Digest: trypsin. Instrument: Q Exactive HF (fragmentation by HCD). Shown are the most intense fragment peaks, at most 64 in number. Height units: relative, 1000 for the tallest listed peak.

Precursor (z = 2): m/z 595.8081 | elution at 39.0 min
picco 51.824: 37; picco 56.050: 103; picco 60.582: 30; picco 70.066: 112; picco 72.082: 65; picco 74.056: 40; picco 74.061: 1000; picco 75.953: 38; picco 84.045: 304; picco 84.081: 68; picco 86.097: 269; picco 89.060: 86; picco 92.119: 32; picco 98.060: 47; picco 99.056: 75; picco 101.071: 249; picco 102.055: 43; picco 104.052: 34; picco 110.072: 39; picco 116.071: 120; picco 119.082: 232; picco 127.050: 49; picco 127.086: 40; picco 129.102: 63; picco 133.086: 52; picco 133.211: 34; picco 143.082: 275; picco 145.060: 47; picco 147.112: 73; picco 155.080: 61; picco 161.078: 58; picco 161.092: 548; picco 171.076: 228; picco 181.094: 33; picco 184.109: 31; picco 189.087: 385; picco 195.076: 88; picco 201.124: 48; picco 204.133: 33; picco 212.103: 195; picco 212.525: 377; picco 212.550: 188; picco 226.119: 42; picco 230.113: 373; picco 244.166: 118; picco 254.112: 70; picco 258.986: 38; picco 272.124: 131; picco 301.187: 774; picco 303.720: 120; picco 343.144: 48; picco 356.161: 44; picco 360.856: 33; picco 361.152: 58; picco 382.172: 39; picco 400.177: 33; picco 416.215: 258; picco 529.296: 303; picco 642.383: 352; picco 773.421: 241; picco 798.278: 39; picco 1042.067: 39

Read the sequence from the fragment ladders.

Precursor m/z 595.8081 at 2+ works out to 1189.602 Da neutral mass.

From the C-terminus, the y series, with water plus one proton (19.018) as its origin:
y1 147.112: +128.094 = K
y2 244.166: +97.054 = P
y3 301.187: +57.021 = G
y4 416.215: +115.028 = D
y5 529.296: +113.081 = L/I
y6 642.383: +113.087 = L/I
y7 773.421: +131.038 = M
Last y ion to MH+: 417.19 = an unread stretch

From these steps alone: (417.19 Da)MLLDGPK. I and L are not distinguished.

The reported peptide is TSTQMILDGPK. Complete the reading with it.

417.19 Da is TSTQ, whose residues add up to 417.186.
The peptide's calculated mass is 1189.601 Da.

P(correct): 0.99
Interpreted peaks: y1 (147.112), y2 (244.166), y3 (301.187), y4 (416.215), y5 (529.296), y6 (642.383), y7 (773.421), b2 (189.087), y1-H2O (129.102), b2-H2O (171.076), b3-H2O (272.124), b4-H2O (400.177), a1 (74.061), a2 (161.092), internal GP-CO (127.086), internal GP (155.080), internal TQ-H2O (212.103), internal TQ (230.113), internal TQM-H2O (343.144), internal TQM (361.152), immonium P (70.066), immonium Q-NH3 (84.045), immonium K-NH3 (84.081), immonium L/I (86.097), immonium Q (101.071), immonium M (104.052)